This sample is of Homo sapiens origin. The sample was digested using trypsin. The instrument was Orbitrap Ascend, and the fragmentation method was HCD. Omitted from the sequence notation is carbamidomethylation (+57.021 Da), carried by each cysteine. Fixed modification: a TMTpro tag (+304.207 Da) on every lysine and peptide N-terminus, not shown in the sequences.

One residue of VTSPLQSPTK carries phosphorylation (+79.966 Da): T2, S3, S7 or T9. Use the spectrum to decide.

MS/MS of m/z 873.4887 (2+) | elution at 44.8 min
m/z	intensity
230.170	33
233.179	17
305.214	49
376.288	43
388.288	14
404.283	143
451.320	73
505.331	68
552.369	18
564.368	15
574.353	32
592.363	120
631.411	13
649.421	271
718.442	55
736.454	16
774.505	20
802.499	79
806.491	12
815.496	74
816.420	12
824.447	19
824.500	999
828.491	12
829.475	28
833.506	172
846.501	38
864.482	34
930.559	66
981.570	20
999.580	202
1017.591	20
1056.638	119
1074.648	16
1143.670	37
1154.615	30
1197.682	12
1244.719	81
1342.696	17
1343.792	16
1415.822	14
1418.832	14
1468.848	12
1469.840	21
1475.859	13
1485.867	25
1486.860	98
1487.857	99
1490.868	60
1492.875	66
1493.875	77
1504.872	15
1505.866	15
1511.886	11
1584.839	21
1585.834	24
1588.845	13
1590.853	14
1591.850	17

It sits on S7: VTSPLQS(ph)PTK. It is S7, and not T9, that fits y(2) at 552.369 and y(3) at 649.421. The signal assigned to b(3) at 592.363, b(5) at 802.499 and b(6) at 930.559 is compatible with S7 and not with S3. Ion evidence (b(2) at 505.331, b(3) at 592.363 and b(5) at 802.499) fits S7, not T2.

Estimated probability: 99%
Peaks accounted for: y(1) = 451.320, y(2) = 552.369, y(3) = 649.421, y(4) = 816.420, y(7) = 1154.615, y(9) = 1342.696, b(1) = 404.283, b(2) = 505.331, b(3) = 592.363, b(5) = 802.499, b(6) = 930.559, y(3)-H2O = 631.411, y(4)-H3PO4 = 718.442, y(5)-H3PO4 = 846.501, y(7)-H3PO4 = 1056.638, y(8)-H3PO4 = 1143.670, y(9)-H3PO4 = 1244.719, b(3)-H2O = 574.353, b(7)-H3PO4 = 999.580, b(9)-H3PO4 = 1197.682, a(1) = 376.288, a(3) = 564.368, a(5) = 774.505, parent-H3PO4 2+ = 824.500, parent-H2O 2+ = 864.482, intact tag = 305.214